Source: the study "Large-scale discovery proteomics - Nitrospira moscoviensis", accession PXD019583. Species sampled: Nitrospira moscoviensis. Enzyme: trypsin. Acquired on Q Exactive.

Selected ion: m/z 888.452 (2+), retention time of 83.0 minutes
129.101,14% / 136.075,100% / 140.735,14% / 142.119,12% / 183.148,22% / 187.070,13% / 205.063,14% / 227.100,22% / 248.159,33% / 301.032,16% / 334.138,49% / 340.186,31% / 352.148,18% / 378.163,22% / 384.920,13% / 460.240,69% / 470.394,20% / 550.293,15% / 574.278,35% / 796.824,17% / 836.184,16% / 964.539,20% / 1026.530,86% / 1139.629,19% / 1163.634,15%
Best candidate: STYVDALPELINPDTK (probable, 90%)
PTMs: none; Elemental formula: C79H126N18O28; Backbone bonds with an ion: 6 of 15; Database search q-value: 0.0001; From protein: DNA polymerase I (polA, A0A0K2GIU7); Protein positions: 584-599; Taxon: Nitrospira moscoviensis; Observed mass: 1774.889 Da; Residues whose order the peaks leave open: S1-Y3, V4-A6, P8-I11, P13-D14, T15-K16
Fragment matches: {"y2 +TK": 248.159, "y4 +PD": 460.240, "y5 +N": 574.278, "y9": 1026.530, "y10 +L": 1139.629, "b3 +STY": 352.148, "y1-H2O": 129.101, "b3-H2O": 334.138, "int DA": 187.070, "int PE": 227.100, "int LPE": 340.186, "int YVD": 378.163, "Y immonium": 136.075}